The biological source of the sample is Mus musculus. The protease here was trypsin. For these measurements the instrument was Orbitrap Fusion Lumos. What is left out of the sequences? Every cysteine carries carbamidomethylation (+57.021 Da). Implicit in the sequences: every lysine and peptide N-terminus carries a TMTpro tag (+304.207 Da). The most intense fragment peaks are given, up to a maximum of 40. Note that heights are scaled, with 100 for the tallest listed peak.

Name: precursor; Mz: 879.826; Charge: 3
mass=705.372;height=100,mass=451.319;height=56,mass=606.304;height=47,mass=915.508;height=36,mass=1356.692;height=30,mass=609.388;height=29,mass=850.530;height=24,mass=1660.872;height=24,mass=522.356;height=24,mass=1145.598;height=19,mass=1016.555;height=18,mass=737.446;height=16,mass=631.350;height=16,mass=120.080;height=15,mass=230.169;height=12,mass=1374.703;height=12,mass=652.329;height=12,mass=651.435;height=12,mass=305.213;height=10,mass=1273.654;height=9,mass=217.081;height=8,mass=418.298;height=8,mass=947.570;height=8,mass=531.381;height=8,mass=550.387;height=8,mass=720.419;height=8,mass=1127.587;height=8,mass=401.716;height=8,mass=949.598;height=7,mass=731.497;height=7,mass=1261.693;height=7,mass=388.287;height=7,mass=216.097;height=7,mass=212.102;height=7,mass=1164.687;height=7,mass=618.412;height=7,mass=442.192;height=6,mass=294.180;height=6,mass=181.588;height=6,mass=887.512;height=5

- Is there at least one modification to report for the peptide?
  No reportable modification.

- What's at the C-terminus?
  Lysine, symbol K.

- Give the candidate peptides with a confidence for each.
  GEDVPLTEQTVSQVLQSAK
Match probability: 0.99
Other candidates: none

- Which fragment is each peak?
  451.319: y1
522.356: y2
609.388: y3
737.446: y4
850.530: y5
949.598: y6
1164.687: y8
606.304: b3
705.372: b4
915.508: b6
1016.555: b7
1145.598: b8
1273.654: b9
1374.703: b10
720.419: y4-NH3
1127.587: b8-H2O
1356.692: b10-H2O
887.512: a6
216.097: int SQ
305.213: intact tag

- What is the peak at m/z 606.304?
  The ion at m/z 606.304 is b3, corresponding to the first 3 residues (GED), charge 1+.

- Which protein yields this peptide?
  Coatomer subunit zeta-1 (Copz1, P61924), residues 150 to 168.

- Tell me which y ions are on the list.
  y1, y2, y3, y4, y5, y6 and y8.

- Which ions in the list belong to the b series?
  b3, b4, b6, b7, b8, b9 and b10.